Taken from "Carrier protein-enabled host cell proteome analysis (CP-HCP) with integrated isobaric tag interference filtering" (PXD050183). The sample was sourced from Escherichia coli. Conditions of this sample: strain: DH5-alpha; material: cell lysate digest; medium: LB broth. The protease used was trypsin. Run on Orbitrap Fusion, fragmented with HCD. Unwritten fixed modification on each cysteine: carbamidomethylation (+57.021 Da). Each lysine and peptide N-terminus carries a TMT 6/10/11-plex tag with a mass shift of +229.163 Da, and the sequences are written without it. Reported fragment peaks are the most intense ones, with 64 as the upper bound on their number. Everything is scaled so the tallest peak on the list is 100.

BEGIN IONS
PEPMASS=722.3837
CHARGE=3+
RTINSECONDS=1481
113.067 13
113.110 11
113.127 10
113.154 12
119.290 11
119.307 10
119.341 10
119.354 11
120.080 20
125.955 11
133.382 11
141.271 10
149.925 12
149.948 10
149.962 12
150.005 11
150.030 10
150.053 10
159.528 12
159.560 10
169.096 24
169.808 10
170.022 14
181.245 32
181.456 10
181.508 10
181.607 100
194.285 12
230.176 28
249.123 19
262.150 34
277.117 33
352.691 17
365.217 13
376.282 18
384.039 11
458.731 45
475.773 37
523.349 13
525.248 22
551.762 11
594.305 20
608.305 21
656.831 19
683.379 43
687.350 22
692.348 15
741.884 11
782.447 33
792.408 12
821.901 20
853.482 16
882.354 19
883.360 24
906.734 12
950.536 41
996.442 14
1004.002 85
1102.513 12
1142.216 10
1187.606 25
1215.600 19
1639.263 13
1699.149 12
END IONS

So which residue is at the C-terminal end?
K, that is, lysine.

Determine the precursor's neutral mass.
Neutral mass: 2164.129 Da; formula: (m/z − 1.00728) × 3.

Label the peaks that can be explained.
mz,ion
523.349,y2 +FK
683.379,y3 +C
782.447,y4 +V
853.482,y5 +A
950.536,y6 +P
475.773,y6^2
352.691,b4^2
458.731,b6^2 +PD
1102.513,b8 +EG
551.762,b8^2
1215.600,b9 +I
608.305,b9^2
656.831,b10^2 +P
692.348,b11^2 +A
741.884,b12^2 +V
821.901,b13^2 +C
687.350,b4-17
1187.606,a9
120.080,immonium F

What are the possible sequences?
{"CTGRPDEGIPAVCFK": "very high"}

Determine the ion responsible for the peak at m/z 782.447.
That peak, m/z 782.447, is y4: the last 4 residues (VCFK), charge 1+.

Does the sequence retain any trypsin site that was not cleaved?
Count: 0.

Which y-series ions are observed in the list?
y2, y3, y4, y5 and y6.

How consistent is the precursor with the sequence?
The mass error is +5.4 ppm, as the calculated m/z is 722.3798.